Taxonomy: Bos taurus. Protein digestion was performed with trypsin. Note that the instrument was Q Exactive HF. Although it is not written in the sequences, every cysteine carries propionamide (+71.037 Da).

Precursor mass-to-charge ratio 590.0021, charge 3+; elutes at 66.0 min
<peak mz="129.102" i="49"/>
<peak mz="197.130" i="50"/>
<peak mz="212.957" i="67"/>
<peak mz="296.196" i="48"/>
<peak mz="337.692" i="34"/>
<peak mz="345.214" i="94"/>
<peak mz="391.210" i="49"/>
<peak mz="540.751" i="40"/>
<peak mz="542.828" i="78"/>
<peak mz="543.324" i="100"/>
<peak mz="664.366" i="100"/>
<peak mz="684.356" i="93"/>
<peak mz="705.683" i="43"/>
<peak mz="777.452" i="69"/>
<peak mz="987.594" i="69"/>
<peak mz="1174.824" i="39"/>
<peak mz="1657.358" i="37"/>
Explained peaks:
| m/z | ion |
|---|---|
| 345.21 | y3+ +PTK |
| 664.37 | y6+ +FAT |
| 777.45 | y7+ +I |
| 987.59 | y9+ +PI |
| 542.83 | y10++ +P |
| 197.13 | b2+ +PV |
| 296.20 | b3+ +V |
| 684.36 | b7+ |
| 129.10 | y1-H2O+ |
| 543.32 | y10++ M+1 |
Best match: PVVSTEAPPIIFATPTK
How sure: probable, 90%
Not ruled out: -
Molecular formula: C83H134N18O24 | Calculated monoisotopic mass: 1766.9818 Da | Precursor mass error: +1.5 ppm | Matched intensity: 71% | Organism: Bos taurus | Observed mass: 1766.984 Da